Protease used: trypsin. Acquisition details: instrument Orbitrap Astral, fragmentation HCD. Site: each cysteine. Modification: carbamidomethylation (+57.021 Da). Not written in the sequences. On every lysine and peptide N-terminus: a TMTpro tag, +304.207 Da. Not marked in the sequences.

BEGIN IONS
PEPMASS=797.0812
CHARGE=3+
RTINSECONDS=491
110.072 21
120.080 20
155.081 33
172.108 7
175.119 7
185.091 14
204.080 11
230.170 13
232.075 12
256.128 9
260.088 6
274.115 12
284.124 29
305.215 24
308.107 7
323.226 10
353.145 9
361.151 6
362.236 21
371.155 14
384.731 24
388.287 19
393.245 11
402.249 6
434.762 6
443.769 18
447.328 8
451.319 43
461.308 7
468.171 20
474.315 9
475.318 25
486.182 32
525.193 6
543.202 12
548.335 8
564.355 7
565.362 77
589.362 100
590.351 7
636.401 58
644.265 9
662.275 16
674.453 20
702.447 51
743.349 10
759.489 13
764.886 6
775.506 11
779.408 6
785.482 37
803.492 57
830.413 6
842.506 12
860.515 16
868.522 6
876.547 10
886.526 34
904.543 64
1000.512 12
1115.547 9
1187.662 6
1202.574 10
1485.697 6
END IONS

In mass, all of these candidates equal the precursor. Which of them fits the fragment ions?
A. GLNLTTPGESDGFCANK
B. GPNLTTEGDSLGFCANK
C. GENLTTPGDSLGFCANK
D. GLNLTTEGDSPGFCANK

A fits best. Matching the b and y ions to the spectrum gives 15 for A, 5 for B, 5 for C and 12 for D.

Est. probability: 0.99
Peak annotations: 120.080: immonium F, 155.081: internal PG, 204.080: internal CA-CO, 232.075: internal CA, 256.128: internal TPG, 260.088: internal SDG, 284.124: internal PGE, 305.215: intact tag, 308.107: internal FC, 362.236: b1, 371.155: internal PGES, 447.328: a2, 451.319: y1, 475.318: b2, 486.182: internal PGESD, 543.202: internal PGESDG, 548.335: y2-NH3, 565.362: y2, 589.362: b3, 636.401: y3, 674.453: a4, 702.447: b4, 743.349: y11²⁺, 779.408: y4-NH3, 785.482: b5-H2O, 803.492: b5, 876.547: a6, 886.526: b6-H2O, 904.543: b6, 1000.512: y6, 1115.547: y7, 1187.662: b9, 1202.574: y8, 1485.697: y11